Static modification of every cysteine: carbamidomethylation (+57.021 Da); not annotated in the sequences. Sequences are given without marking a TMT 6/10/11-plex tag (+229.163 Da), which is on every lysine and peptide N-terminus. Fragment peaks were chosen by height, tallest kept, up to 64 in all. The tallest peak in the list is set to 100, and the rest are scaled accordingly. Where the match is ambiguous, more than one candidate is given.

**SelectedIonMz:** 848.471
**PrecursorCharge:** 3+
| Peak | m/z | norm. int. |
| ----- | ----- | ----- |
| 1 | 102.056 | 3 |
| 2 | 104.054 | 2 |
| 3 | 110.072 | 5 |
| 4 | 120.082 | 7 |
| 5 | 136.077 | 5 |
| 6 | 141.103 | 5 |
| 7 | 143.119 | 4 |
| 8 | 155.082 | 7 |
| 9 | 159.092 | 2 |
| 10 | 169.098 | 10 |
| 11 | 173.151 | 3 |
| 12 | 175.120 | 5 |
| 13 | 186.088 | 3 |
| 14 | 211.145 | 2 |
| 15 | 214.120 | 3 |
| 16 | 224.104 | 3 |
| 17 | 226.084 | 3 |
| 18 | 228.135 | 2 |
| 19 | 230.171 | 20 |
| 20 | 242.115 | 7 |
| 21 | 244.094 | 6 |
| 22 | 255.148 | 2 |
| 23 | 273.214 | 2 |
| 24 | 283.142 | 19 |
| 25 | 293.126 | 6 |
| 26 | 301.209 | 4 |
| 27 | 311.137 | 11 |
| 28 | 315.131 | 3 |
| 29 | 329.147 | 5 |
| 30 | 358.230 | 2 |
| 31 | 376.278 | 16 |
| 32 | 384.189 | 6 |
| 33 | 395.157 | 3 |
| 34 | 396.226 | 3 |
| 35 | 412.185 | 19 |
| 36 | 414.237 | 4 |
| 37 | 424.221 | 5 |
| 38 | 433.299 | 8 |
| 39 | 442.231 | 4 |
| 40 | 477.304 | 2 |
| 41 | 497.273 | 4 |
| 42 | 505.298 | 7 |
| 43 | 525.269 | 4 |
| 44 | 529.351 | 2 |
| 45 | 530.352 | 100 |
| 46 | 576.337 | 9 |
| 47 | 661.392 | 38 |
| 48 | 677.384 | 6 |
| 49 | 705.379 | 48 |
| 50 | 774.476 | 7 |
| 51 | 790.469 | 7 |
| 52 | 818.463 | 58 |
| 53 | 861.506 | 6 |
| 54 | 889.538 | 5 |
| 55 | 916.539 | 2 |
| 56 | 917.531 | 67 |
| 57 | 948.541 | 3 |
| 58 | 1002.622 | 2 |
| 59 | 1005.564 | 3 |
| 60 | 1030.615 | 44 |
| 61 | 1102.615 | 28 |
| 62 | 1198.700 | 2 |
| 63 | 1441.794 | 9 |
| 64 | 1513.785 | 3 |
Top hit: AGFAELVLPANEPGSSIMPGK [0.99]
Mods: only the fixed ones
Formula: C109[13C]8H189N25[15N]2O33S
Calculated monoisotopic mass: 2542.3871 Da
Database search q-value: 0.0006
Organism: Cupriavidus necator
Precursor neutral mass: 2542.391 Da
Assignments:
- 102.056: E immonium
- 104.054: M immonium
- 120.082: F immonium
- 141.103: internal PA-CO
- 155.082: internal PG
- 169.098: internal PA
- 186.088: internal AN
- 211.145: internal LP
- 224.104: internal PGS-H2O
- 226.084: internal NE-H2O
- 230.171: cleaved tag
- 242.115: internal PGS
- 244.094: internal NE
- 273.214: a1
- 283.142: internal PAN
- 301.209: b1
- 315.131: internal ANE
- 329.147: internal PGSS
- 358.230: b2
- 376.278: y1
- 396.226: internal LPAN
- 412.185: internal PANE
- 433.299: y2
- 442.231: internal PGSSI
- 477.304: a3
- 505.298: b3
- 530.352: y3
- 576.337: b4
- 661.392: y4
- 677.384: a5
- 705.379: b5
- 774.476: y5
- 790.469: a6
- 818.463: b6
- 861.506: y6
- 889.538: a7
- 917.531: b7
- 948.541: y7
- 1002.622: a8
- 1005.564: y8
- 1030.615: b8
- 1102.615: y9
- 1198.700: b10
- 1441.794: b12
- 1513.785: y13

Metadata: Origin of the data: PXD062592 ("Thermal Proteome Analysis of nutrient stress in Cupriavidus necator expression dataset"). The sample derives from Cupriavidus necator H16. Recorded for this sample: strain: H16; material: cells. Proteolysis was carried out with trypsin. For these measurements the instrument was Q Exactive. Fragments with a clear isotope pattern were recalculated as singly charged ions.